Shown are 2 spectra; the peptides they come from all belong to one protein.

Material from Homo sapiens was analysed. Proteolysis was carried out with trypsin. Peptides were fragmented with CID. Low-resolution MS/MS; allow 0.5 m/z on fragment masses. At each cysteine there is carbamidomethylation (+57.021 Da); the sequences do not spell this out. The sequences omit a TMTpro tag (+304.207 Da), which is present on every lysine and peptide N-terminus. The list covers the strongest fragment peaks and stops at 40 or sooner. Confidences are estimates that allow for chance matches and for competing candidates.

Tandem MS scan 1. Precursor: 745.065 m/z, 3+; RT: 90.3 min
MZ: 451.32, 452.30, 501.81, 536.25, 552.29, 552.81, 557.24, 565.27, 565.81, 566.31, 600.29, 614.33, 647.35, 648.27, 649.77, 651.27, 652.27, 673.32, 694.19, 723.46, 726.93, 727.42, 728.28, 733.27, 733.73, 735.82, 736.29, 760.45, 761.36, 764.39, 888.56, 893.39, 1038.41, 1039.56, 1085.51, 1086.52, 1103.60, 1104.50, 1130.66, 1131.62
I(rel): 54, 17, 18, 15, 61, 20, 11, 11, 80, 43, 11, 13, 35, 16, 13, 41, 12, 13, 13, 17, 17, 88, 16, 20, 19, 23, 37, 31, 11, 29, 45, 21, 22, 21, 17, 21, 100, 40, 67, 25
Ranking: {"VNELQNQPLELDTM[Oxidation]LR": 0.99}
Peak annotations: 536.25: y4+ | 552.29: y9++ | 614.33: b8++ | 647.35: b3+ | 648.27: b3+ iso1 | 651.27: y5+ | 652.27: y5+ iso1 | 673.32: y11++ | 760.45: b4+ | 761.36: b4+ iso1 | 764.39: y6+ | 888.56: b5+ | 893.39: y7+ | 1086.52: y9-NH3+ | 1103.60: y9+ | 1104.50: y9+ iso1 | 1130.66: b7+ | 1131.62: b7+ iso1

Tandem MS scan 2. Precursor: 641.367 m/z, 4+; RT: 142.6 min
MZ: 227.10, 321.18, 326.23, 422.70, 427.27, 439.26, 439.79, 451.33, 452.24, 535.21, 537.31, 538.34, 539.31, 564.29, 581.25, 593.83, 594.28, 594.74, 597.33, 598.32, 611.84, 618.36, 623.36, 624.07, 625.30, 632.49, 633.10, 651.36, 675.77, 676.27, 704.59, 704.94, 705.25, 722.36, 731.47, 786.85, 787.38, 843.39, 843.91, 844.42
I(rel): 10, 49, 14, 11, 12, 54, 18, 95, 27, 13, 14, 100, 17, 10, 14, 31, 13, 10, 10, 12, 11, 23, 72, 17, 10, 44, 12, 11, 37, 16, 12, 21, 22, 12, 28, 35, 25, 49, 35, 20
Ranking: {"EAIILDNLQEELPEISK": 0.99}
Peak annotations: 326.23: y3++ | 439.26: y5++ | 451.33: y1+ | 452.24: y1+ iso1 | 538.34: y2+ | 539.31: y2+ iso1 | 593.83: b8++ | 618.36: b3+ | 651.36: y3+ | 722.36: b10++ | 731.47: b4+ | 786.85: b11++ | 843.39: b12++

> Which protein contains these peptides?
Nesprin-2 (SYNE2, Q8WXH0).